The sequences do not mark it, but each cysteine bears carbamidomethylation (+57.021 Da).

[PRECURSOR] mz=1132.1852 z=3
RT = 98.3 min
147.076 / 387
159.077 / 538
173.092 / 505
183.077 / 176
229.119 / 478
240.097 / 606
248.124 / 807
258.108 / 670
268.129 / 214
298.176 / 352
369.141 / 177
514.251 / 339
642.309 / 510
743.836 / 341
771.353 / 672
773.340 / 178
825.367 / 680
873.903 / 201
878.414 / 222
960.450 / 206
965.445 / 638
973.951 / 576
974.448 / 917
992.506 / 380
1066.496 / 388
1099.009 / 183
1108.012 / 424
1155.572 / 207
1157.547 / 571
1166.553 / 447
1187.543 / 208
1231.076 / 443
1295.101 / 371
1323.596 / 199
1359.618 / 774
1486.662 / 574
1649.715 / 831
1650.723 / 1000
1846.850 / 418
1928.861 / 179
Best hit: LSGDDVGELHYHYYPVTPSTVEQEMVEATGA
Confidence: high
Mass error: -0.3 ppm | Share of listed intensity explained: 45% | Backbone bonds with an ion: 8 of 30 | Source protein: Proteasome subunit beta (KK1_008769, A0A151TRD5) | Location: 242-272 | Residues whose order the peaks leave open: L1-E8, L9-H12, V16-T17, P18-A28, G30-A31
Interpreted peaks:
* 147.076 = y2
* 248.124 = y3
* 298.176 = PVT internal
* 514.251 = PSTVE internal
* 642.309 = PSTVEQ internal
* 743.836 = b13 2+
* 773.340 = b8
* 825.367 = b14 2+
* 873.903 = b15 2+
* 973.951 = b17 2+
* 974.448 = b17 2+ iso1
* 1323.596 = b12
* 1486.662 = b13
* 1649.715 = b14
* 1650.723 = b14 iso1
* 1928.861 = b17-H2O

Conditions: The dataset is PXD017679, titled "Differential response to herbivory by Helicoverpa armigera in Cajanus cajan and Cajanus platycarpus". organism=Cajanus cajan. Experimental condition: material: leaf. The protein sample was treated with trypsin for digestion. Acquired on Q Exactive HF.